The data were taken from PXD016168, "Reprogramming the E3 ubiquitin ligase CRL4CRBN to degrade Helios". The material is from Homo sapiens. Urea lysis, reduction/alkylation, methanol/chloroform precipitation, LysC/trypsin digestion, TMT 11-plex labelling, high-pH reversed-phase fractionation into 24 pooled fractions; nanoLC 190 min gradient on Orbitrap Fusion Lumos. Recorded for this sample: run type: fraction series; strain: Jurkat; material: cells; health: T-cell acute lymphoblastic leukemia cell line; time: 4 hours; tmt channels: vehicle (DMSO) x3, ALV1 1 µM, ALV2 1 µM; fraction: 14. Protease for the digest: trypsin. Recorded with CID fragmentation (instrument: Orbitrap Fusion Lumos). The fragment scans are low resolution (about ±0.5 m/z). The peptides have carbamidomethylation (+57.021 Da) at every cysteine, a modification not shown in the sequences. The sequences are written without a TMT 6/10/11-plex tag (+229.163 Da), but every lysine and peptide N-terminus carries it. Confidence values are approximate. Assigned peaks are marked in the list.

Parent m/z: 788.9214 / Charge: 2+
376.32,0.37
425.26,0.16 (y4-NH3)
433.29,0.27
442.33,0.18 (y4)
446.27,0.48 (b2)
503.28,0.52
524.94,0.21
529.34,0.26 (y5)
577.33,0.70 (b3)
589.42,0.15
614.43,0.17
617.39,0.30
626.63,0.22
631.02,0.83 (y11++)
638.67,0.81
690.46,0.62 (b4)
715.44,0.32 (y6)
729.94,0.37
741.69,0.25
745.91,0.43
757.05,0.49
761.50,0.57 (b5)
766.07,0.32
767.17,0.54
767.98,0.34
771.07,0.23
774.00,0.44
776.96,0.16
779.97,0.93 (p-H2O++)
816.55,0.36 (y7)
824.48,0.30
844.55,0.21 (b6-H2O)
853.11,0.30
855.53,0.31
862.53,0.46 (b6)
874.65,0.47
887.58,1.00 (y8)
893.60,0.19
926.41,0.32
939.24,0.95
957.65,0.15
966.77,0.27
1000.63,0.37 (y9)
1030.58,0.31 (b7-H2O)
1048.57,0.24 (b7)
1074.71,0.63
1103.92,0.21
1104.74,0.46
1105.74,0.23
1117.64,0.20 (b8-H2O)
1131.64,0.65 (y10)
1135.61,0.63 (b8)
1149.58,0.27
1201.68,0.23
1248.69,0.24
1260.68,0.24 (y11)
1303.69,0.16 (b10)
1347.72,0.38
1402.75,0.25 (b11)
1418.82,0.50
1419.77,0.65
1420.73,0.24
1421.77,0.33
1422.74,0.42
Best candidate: SEMIATWSPAVR - secure
PTMs: only the fixed ones; Calculated mass: 1575.8282 Da; Precursor error: +0.0 ppm; Source protein: PAX-interacting protein 1 (PAXIP1, Q6ZW49); Species: Homo sapiens; Precursor neutral mass: 1575.828 Da; Residues the ladder does not order: P9-A10